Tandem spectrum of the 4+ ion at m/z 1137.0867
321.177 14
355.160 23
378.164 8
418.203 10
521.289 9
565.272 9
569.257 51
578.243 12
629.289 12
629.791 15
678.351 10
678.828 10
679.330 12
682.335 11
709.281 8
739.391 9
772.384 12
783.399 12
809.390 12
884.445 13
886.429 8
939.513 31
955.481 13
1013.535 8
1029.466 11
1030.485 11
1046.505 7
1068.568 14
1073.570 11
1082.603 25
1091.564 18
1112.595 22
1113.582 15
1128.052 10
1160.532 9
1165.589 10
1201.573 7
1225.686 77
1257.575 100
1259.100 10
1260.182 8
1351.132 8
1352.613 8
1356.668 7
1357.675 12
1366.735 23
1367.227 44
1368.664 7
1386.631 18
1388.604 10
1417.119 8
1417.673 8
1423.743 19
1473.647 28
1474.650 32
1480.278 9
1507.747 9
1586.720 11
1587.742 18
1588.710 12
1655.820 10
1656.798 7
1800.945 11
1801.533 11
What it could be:
* SNNLTDRIVVIPGKVEEVSLPEQ(deam)VDIIISEPMGYMLFNER	favoured, 75%
* SNNLTDRIVVIPGKVEEVSLPEQVDIIISEPMGYMLFNER as its M+1 isotope	outside chance, 10%
* something else	outside chance, 15%
From protein: Histone-arginine methyltransferase CARM1 (CARM1, Q86X55) | Protein's organism: Homo sapiens
Explained peaks (best match): y3 418.203, y4 565.272, y10²⁺ 629.289, y10²⁺ M+1 629.791, y5 678.351, y6 809.390, y16-H2O²⁺ 955.481, b9 1013.535, y8 1029.466, b20²⁺ 1082.603, b10 1112.595, y9 1160.532, b11 1225.686, y10 1257.575, b23²⁺ 1260.182, b25²⁺ 1367.227, y11 1386.631, b26²⁺ 1423.743, y12 1473.647, y12 M+1 1474.650, b27²⁺ 1480.278, y13 1586.720

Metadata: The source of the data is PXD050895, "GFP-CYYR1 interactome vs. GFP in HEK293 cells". The sample was sourced from Homo sapiens. Sample details: strain: HEK293; material: cell lysate; extract: GFP-Trap affinity pull-down. Protein cleavage by trypsin. Note that the data were acquired on Q Exactive HF-X with HCD fragmentation.